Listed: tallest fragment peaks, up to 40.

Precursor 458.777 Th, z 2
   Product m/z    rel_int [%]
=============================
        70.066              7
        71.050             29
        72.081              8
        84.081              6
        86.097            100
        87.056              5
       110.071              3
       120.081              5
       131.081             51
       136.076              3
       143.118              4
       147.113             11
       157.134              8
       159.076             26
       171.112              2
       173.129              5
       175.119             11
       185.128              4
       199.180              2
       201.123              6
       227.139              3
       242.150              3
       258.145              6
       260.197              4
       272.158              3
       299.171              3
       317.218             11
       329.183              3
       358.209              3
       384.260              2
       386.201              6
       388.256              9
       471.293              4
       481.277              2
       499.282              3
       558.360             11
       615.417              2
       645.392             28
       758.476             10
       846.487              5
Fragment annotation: 86.097 [L/I immonium] | 131.081 [a2] | 645.392 [y7] | 159.076 [b2] | 558.360 [y6] | 317.218 [y3] | 147.113 [y1] | 758.476 [y8] | 388.256 [y4] | 157.134 [int AL-CO] | 201.123 [int LS] | 258.145 [int LSG] | 84.081 [K-NH3 immonium] | 173.129 [int LS-CO] | 260.197 [y2] | 185.128 [int AL] | 143.118 [int GL-CO] | 299.171 [int GLAG] | 272.158 [b3] | 329.183 [int ALSG] | 242.150 [int GLA] | 171.112 [int GL]
Best match: SALSGLAGIK
Certainty: 99%
Intensity explained: 75% | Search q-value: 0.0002 | Order not shown by the fragments: S1-A2, G5-L6

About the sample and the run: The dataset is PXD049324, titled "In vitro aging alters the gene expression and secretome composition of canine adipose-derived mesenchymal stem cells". The analysed material came from Canis lupus familiaris. The study asks how in vitro aging (serial passaging) of canine adipose-derived mesenchymal stem cells changes their gene expression and secretome. Conditioned serum-free medium was collected from cells of six donors at passages 3 and 6 and analysed by LC-MS/MS proteomics. Experimental condition: strain: adipose-derived mesenchymal stem cells; material: secretome (conditioned culture medium); health: healthy donor; medium: serum-free DMEM low glucose, 48 h; extract: TCA/deoxycholate protein precipitation, trypsin digest. The digesting enzyme was trypsin. Spectra were acquired on Q Exactive Plus.